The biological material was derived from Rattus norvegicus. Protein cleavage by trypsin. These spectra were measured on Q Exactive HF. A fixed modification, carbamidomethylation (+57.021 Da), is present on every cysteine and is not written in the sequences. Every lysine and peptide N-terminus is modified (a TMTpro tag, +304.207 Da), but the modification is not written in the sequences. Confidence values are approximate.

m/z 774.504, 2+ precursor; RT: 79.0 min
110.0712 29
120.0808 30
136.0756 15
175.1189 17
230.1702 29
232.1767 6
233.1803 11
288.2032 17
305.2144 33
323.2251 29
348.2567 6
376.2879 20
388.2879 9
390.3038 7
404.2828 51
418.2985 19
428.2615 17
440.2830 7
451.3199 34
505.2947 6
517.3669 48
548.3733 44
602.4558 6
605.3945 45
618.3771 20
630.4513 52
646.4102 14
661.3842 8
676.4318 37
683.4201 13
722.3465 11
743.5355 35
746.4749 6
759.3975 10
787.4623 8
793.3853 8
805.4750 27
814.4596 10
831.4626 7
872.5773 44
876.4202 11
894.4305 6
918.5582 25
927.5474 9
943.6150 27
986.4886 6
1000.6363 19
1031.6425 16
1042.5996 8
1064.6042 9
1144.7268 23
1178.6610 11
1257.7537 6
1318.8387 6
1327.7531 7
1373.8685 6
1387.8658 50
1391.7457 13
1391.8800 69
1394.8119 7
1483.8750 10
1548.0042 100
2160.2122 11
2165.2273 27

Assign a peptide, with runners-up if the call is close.
VLLLEAGPK, near certain, 99%

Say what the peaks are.
m/z 305.2144: tag ion
m/z 376.2879: a1
m/z 404.2828: b1
m/z 451.3199: y1
m/z 517.3669: b2
m/z 548.3733: y2
m/z 602.4558: a3
m/z 605.3945: y3
m/z 630.4513: b3
m/z 676.4318: y4
m/z 743.5355: b4
m/z 787.4623: y5-H2O
m/z 805.4750: y5
m/z 872.5773: b5
m/z 918.5582: y6
m/z 943.6150: b6
m/z 1000.6363: b7
m/z 1031.6425: y7
m/z 1144.7268: y8
m/z 1548.0042: prec